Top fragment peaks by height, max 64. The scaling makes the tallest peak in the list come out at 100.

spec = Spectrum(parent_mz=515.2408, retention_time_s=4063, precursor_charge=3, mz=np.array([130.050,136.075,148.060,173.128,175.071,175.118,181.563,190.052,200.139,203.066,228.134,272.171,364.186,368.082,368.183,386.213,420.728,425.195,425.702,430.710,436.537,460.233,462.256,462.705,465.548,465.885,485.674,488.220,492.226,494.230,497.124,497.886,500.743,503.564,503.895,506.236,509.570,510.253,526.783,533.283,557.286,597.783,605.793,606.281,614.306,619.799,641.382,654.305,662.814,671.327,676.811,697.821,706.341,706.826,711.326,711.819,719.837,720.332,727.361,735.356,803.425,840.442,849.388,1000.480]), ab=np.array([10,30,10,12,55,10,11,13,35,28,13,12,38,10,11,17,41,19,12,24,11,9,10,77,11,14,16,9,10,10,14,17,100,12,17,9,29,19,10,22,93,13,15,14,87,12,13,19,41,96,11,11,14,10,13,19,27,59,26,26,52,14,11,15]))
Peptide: DSNNLC[Carbamidomethyl]LH[Carbamidomethyl]FNPR (fairly confident, 90%)
Modified residues: carbamidomethylation on C6 and carbamidomethylation on H8
Elemental formula: C64H98N22O21S
Calculated mass: 1542.6998 Da
Explained intensity: 51%
Protein match: Galectin-1 (Lgals1, P16045)
Protein positions: 38-49
Taxon: Mus musculus
Observed mass: 1542.701 Da
Labelled peaks: y1 +R at 175.118, y2 +P at 272.171, y3 +N at 386.213, y4 +F at 533.283, y5 +H[Carbamidomethyl] at 727.361, y5 2+ at 364.186, y6 +L at 840.442, y6 2+ at 420.728, y7 +C[Carbamidomethyl] at 1000.480, y7 2+ at 500.743, y8 2+ +L at 557.286, y9 2+ +N at 614.306, y10 2+ +N at 671.327, b2 +DS at 203.066, y7-NH3 2+ at 492.226, y9-NH3 2+ at 605.793, y10-NH3 2+ at 662.814, a2 at 175.071, parent-NH3 3+ at 509.570, int(NL-CO) at 200.139, int(NL) at 228.134

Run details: Taxon: Mus musculus. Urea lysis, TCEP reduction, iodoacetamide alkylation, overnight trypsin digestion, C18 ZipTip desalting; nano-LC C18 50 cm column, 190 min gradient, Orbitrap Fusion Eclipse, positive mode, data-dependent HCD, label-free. Experimental condition: strain: immortalized bone-marrow-derived macrophages (iBMDM); material: cells; genotype: wild type; treatment: Pam3CSK4 priming then transfected Kdo2-lipid A (double stimulation); time: 6 h priming then 24 h transfection. The proteins underwent trypsin digestion. Precursor fragmentation: HCD.